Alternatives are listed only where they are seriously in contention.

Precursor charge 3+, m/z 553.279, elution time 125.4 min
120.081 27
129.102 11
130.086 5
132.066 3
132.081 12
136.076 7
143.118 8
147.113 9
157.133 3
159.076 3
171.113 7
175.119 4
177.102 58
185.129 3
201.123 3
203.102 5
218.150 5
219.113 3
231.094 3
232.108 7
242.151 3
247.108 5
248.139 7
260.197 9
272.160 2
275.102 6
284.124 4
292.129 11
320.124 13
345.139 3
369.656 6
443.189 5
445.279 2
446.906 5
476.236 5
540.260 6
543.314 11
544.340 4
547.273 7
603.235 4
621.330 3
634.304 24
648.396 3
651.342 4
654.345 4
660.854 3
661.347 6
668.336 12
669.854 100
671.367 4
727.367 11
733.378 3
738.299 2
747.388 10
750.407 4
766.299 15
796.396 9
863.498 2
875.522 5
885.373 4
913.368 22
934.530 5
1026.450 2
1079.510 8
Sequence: (cam)-FDPLREGDQPGELK
Posterior probability: 0.85
Lower-ranked matches: another sequence or form, probability 0.15
Modified residues: carbamidomethylation on the N-terminus; Calculated monoisotopic mass: 1656.8107 Da; Explained intensity: 55%; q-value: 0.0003
Peaks accounted for: 120.08 = Imm-F, 129.10 = y1-H2O, 130.09 = y1-NH3, 147.11 = y1, 177.10 = a1, 260.20 = y2, 272.16 = y5++, 284.12 = PGE internal, 292.13 = a2, 320.12 = b2, 446.91 = y12+++, 543.31 = y5, 547.27 = precursor-H2O+++, 621.33 = y11++, 654.35 = y6-NH3, 660.85 = y12-H2O++, 661.35 = y12-NH3++, 668.34 = PLREGD internal, 669.85 = y12++, 671.37 = y6, 727.37 = y13++

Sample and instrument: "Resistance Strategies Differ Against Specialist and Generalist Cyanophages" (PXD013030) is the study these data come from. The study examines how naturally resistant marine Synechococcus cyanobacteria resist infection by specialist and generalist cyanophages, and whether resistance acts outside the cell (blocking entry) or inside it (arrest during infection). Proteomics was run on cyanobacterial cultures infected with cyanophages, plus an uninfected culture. Recorded for this sample: organism: Synechococcus; treatment: cyanophage infection. The peptides come from proteins digested with trypsin. Instrument: Q Exactive; fragmentation: HCD.